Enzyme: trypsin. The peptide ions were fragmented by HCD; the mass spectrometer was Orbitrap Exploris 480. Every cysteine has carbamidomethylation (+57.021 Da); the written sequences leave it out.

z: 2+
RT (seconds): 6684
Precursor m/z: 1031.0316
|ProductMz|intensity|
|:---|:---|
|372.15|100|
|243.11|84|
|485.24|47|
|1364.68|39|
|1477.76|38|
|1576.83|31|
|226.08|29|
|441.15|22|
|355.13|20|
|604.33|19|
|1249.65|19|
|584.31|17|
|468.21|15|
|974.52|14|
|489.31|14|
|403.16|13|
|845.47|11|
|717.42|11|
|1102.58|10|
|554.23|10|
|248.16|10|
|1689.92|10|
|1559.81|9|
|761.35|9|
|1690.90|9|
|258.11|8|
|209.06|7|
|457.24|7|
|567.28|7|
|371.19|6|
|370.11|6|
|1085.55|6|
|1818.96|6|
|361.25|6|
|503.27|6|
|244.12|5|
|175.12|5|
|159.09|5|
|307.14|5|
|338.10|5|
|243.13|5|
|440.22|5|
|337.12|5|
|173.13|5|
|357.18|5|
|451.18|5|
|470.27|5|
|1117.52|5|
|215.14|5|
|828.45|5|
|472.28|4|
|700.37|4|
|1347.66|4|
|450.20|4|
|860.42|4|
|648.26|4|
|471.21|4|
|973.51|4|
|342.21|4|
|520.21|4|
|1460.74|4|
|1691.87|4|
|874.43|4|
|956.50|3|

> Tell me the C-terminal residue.
K = lysine.

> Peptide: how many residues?
Length: 17 residues.

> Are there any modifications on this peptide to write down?
The answer is no.

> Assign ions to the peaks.
int LT (215.14) | b2-17 (226.08) | b2 (243.11) | int EI (243.13) | y2 (248.16) | int QE (258.11) | b3-17 (355.13) | int QID (357.18) | y3 (361.25) | int QEI (371.19) | b3 (372.15) | a4 (457.24) | b4-17 (468.21) | int QEIV (470.27) | b4 (485.24) | y4 (489.31) | int DFQE (520.21) | b5-17 (567.28) | b5 (584.31) | y5 (604.33) | y6 (717.42) | y7-17 (828.45) | y7 (845.47) | y8 (974.52) | y9-17 (1085.55) | y9 (1102.58) | y10 (1249.65) | y11-17 (1347.66) | y11 (1364.68) | y12-17 (1460.74) | y12 (1477.76) | y13-17 (1559.81) | y13 (1576.83) | y14 (1689.92) | y15 (1818.96)

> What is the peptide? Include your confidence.
NQEIVIDFQEQIDQLTK (99%)